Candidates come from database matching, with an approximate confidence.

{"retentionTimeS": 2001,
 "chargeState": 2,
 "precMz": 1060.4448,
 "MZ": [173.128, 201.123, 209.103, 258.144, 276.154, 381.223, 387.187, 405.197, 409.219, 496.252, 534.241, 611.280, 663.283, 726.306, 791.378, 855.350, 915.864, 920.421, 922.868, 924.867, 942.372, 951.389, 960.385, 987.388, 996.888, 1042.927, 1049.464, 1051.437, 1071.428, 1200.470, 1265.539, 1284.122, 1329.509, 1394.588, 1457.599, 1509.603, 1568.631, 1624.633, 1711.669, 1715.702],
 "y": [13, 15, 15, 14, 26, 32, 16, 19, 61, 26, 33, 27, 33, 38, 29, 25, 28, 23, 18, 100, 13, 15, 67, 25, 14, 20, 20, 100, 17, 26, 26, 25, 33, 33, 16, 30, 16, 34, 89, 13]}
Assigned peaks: 1051.44 parent-H2O++, 924.87 y_15++, 1711.67 y_14, 960.39 y_16++, 409.22 b_4, 726.31 b_7, 1624.63 y_13, 1394.59 y_11, 534.24 y_4, 663.28 y_5, 1329.51 b_12, 381.22 a_4, 1509.60 y_12, 791.38 y_6, 915.86 y_15-H2O++, 611.28 b_6, 276.15 y_2, 496.25 b_5, 1265.54 y_10, 1200.47 b_11, 987.39 b_17++, 855.35 b_8, 920.42 y_7, 1049.46 y_8, 405.20 y_3, 922.87 b_16++, 1071.43 b_10, 1457.60 b_13, 1568.63 b_14-H2O, 387.19 y_3-H2O, 201.12 b_2, 209.10 int. AH, 258.14 y_2-H2O, 1715.70 b_15, 942.37 b_9, 173.13 a_2
ID: SLAHSDDESEEEKEEEEK, 99%
Modified residues: none | Chemical formula: C84H130N22O42 | Error: +1.8 ppm | Intensity explained: 94% | Precursor neutral mass: 2118.875 Da

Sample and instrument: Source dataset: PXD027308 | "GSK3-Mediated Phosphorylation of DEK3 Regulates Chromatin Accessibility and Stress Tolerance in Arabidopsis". Species sampled: Arabidopsis thaliana. Recorded for this sample: material: seedling nuclei; time: 10 days old; genotype: DEK3 T313D-GFP (phospho-mimic); treatment: GFP immunoprecipitation; extract: anti-GFP pull-down of cross-linked nuclear extract. Digested with trypsin. Fragmentation was carried out by HCD, with Q Exactive as the instrument.